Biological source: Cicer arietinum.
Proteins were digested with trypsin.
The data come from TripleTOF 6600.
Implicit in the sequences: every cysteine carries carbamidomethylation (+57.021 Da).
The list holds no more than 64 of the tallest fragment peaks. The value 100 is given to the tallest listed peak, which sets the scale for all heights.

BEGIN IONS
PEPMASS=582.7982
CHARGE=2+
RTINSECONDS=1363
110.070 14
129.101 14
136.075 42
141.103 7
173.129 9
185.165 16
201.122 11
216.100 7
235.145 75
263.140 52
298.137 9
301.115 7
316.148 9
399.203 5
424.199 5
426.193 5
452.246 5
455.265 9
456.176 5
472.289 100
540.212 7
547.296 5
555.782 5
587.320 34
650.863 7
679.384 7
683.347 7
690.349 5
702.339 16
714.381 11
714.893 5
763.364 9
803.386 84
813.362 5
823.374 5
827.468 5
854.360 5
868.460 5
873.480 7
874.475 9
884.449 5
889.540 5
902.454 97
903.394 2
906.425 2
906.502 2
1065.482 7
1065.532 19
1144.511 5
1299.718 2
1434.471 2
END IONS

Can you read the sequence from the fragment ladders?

Precursor: m/z 582.7982; charge: 2+; neutral mass: 1163.582 Da.

y series, reading in from the C-terminus, initial value water plus a proton (19.018):
y 472.289: +453.271 = a gap (residues unknown)
y 587.320: +115.031 = D
y 702.339: +115.019 = D
y 803.386: +101.047 = T
y 902.454: +99.068 = V
y 1065.532: +163.078 = Y
Spacing between the final y ion and MH+: 99.06 = V

So far the sequence reads VYVTDD[453.271], with masses in place of the unread parts.

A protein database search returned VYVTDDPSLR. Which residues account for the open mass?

453.271 Da is PSLR, whose residues add up to 453.270.
Calculated mass 1163.582 Da; observed 1163.582 Da.

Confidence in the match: 99%
Explained peaks: 472.289 = y4, 587.320 = y5, 702.339 = y6, 803.386 = y7, 902.454 = y8, 1065.532 = y9, 263.140 = b2, 455.265 = y4-NH3, 884.449 = y8-H2O, 235.145 = a2, 173.129 = internal-VT-CO, 201.122 = internal-VT, 316.148 = internal-VTD, 136.075 = imm(Y)